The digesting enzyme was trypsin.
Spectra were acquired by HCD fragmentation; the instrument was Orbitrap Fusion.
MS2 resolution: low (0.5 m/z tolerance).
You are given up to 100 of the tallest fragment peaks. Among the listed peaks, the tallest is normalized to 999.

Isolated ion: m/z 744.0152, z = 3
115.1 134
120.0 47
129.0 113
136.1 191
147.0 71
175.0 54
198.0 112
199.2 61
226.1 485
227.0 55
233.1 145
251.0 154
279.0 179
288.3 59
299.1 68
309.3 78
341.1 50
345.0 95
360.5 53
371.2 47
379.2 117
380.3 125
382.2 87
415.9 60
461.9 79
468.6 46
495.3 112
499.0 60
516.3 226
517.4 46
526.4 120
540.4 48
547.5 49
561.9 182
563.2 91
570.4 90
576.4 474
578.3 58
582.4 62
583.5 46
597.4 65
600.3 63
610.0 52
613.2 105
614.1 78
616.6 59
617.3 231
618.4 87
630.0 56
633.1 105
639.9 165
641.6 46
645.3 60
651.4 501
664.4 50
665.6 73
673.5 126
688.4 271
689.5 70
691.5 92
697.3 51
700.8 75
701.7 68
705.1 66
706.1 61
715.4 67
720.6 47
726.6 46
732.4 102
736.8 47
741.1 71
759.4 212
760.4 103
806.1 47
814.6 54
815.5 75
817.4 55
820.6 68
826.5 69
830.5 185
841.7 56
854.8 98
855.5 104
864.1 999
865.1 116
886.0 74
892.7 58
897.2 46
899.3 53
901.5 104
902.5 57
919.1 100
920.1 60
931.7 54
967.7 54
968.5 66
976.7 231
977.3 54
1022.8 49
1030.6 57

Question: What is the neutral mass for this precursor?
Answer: The value is 2229.024 Da, the product of (m/z − 1.00728) and 3.

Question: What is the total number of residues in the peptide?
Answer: Residues: 20.

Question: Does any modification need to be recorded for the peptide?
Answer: No, none.

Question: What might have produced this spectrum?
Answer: YDPQPFHLSDEAAAATHFGR
Match probability: 99%

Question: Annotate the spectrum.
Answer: Imm-F (120.0), Imm-Y (136.1), y1 (175.0), a2 (251.0), b2 (279.0), y3 (379.2), y7^2+ (380.3), y4 (516.3), y4 isotope (517.4), y16^3+ (576.4), y5-NH3 (600.3), y5 (617.3), y5 isotope (618.4), y18^3+ (651.4), y13^2+ (673.5), y6 (688.4), y6 isotope (689.5), b12^2+ (700.8), y7 (759.4), y7 isotope (760.4), y15^2+ (815.5), y8 (830.5), y16^2+ (864.1), y9 (901.5), y9 isotope (902.5), y17-H2O^2+ (919.1), y18^2+ (976.7), y10 (1030.6)

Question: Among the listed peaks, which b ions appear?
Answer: b2 and b12.

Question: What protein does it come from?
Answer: MaoC family dehydratase (N4G62_15935, A0ABU5LUA8, Sphingomonas sanguinis), residues 32 to 51.

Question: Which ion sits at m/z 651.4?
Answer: Peak m/z 651.4 -> y18^3+: the last 18 residues (PQPFHLSDEAAAATHFGR), charge 3+.